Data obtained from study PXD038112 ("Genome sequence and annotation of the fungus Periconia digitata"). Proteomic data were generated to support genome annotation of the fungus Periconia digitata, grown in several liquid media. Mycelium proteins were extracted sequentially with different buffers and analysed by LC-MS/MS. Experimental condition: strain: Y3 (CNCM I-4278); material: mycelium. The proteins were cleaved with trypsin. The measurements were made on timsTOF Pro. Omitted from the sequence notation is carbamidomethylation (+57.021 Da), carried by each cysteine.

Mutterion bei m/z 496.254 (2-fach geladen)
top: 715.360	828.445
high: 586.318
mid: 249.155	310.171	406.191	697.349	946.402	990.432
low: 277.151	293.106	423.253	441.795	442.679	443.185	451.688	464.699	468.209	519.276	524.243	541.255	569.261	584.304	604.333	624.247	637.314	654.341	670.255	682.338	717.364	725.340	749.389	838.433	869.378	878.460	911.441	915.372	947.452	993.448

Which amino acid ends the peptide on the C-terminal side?
K = lysine.

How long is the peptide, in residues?
Residues: 7.

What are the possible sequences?
YLEYLYK (confident, 99%)

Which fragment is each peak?
249.155: a(2)
277.151: b(2)
310.171: y(2)
406.191: b(3)
423.253: y(3)
519.276: LEYL internal
569.261: b(4)
586.318: y(4)
654.341: a(5)
682.338: b(5)
697.349: y(5)-H2O
715.360: y(5)
828.445: y(6)

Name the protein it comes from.
Catalase-peroxidase (katG, A0A9W4U6S2), residues 345 to 351.

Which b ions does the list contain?
b2, b3, b4 and b5.

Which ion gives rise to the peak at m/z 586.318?
Ion: y(4). m/z: 586.318. Corresponds to the last 4 residues (YLYK), charge 1+.

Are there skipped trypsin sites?
None.